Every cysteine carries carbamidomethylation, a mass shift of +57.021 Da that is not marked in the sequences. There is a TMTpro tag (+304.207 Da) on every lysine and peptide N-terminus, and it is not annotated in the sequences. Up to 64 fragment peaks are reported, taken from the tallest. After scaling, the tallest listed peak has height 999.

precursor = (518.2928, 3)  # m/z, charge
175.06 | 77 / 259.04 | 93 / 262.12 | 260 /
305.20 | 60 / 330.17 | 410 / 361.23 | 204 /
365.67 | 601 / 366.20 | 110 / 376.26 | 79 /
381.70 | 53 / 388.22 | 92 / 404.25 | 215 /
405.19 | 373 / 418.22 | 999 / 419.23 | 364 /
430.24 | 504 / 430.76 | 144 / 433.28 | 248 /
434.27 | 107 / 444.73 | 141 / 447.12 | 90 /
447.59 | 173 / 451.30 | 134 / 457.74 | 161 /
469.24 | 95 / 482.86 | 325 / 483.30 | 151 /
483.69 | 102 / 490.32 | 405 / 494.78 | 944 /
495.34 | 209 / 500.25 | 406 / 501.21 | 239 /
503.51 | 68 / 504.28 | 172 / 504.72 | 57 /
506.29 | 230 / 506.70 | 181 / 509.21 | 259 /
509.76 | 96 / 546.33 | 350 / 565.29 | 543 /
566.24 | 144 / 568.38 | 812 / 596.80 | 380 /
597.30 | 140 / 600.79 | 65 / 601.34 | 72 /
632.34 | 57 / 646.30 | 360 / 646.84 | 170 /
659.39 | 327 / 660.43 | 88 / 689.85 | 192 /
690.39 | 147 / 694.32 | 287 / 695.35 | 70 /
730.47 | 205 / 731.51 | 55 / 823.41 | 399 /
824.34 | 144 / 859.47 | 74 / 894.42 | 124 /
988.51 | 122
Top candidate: IQIAEEFGVSR, probability 99%
Mods: only the fixed ones; Calculated monoisotopic mass: 1551.8581 Da; Mass error: -1.0 ppm; Intensity explained: 56%; Bonds covered: 9 of 10; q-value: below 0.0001; Residues the ladder does not order: I1-Q2
Fragment assignments:
175.06: y1
262.12: y2
361.23: y3
418.22: y4
565.29: y5
694.32: y6
823.41: y7
894.42: y8
447.59: y8++
504.28: y9++
546.33: b2
659.39: b3
730.47: b4
859.47: b5
430.24: b5++
988.51: b6
494.78: b6++
596.80: b8++
646.30: b9++
689.85: b10++
568.38: y10++ or b7++
419.23: y4 isotope
566.24: y5 isotope
660.43: b3 isotope
695.35: y6 isotope
731.51: b4 isotope
824.34: y7 isotope

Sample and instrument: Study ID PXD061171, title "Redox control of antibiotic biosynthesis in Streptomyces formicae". Sampled organism(s): Streptomyces formicae. Sample details: material: whole-cell biomass; medium: SFM agar; time: 5 days growth. Enzyme: trypsin. MS2 spectra: CID, acquired on Orbitrap Eclipse. Fragment m/z values are accurate only to about 0.5.